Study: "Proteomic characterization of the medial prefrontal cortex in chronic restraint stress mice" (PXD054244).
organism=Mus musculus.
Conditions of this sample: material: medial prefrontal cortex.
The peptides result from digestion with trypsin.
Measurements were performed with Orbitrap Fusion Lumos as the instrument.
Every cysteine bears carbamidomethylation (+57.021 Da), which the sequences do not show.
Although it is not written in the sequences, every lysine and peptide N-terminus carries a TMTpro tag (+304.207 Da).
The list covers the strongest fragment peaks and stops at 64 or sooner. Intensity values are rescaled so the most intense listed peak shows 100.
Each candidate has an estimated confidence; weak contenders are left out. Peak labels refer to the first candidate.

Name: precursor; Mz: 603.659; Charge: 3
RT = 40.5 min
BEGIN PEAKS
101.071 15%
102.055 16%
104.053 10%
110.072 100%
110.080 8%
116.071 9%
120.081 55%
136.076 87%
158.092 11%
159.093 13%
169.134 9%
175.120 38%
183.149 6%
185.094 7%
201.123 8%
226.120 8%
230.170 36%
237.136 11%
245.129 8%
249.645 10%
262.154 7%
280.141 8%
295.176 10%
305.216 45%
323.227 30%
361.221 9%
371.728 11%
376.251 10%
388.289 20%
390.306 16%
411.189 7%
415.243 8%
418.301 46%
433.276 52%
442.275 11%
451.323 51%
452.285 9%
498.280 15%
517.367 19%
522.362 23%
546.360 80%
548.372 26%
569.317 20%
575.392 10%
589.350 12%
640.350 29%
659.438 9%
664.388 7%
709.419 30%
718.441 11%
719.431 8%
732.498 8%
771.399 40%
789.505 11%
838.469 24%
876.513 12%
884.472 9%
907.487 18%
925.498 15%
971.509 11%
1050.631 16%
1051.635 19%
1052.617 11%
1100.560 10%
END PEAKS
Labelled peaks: {"imm(Q)": 101.071, "imm(E)": 102.055, "imm(M)": 104.053, "imm(H)": 110.072, "imm(Y)": 136.076, "y1-NH3": 158.092, "y1": 175.120, "int SL": 201.123, "int HV": 237.136, "y2-NH3": 245.129, "y4^2": 249.645, "y2": 262.154, "int AAH": 280.141, "tag ion": 305.216, "y3": 361.221, "b1": 433.276, "y4": 498.280, "b2": 546.360, "y5": 569.317, "y6": 640.350, "b3": 709.419, "y7": 771.399, "b4": 838.469, "y8": 884.472, "b5-H2O": 907.487, "b5": 925.498, "y9": 971.509, "y10": 1100.560}
Call: QLYESLMAAHVSR - fairly high
Calculated mass: 1807.9575 Da
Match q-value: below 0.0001
Protein match: Protein MIX23 (Mix23, Q8R3Q6)
Protein positions: 55-67
Species: Mus musculus
Precursor neutral mass: 1807.955 Da